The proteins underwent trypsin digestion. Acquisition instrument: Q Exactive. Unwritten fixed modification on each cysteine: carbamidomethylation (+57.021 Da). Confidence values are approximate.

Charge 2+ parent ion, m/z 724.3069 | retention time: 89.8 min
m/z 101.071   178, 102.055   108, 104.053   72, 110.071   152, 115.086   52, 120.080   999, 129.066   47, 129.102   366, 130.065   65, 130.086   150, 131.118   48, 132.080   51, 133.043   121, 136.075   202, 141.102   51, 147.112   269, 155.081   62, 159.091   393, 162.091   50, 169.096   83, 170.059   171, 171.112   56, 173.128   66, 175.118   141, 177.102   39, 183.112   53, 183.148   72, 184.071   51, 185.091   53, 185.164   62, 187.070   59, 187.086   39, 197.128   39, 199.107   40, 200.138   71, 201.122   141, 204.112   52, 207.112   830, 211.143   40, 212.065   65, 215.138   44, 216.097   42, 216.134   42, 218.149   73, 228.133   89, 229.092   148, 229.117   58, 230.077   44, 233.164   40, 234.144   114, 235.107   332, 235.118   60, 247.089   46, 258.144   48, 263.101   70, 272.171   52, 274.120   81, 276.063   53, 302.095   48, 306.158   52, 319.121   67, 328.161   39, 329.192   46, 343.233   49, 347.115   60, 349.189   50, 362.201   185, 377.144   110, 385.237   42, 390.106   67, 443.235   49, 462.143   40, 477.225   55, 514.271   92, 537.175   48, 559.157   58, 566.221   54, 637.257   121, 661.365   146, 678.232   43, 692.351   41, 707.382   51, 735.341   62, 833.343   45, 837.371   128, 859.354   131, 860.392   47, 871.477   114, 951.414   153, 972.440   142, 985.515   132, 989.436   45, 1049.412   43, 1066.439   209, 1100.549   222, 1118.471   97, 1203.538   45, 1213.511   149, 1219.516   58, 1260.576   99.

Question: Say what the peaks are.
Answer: y_1 +K = 147.112; y_2 +S = 234.144; y_4 +GA = 362.201; y_5 +D = 477.225; y_6 +C = 637.257; y_8 +LS = 837.371; y_9 +N = 951.414; y_10 +D = 1066.439; y_11 +F = 1213.511; b_2 +SF = 235.107; y_1-H2O = 129.102; y_1-NH3 = 130.086; y_2-H2O = 216.134; y_10-NH3 = 1049.412; a_2 = 207.112; int. GAS = 216.097; int. FDN = 377.144; F immonium = 120.080; C(cam) immonium = 133.043

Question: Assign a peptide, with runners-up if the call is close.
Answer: SFFDNLSCDGASK (prob. 0.90)
Looks chimeric with: NNVEEYVYEMR, 2+, precursor 723.32. Ions: y_1 = 175.118; b_2 = 229.092; y_2 = 306.158; b_3 = 328.161; y_6 = 860.392; y_7 = 989.436; y_8 = 1118.471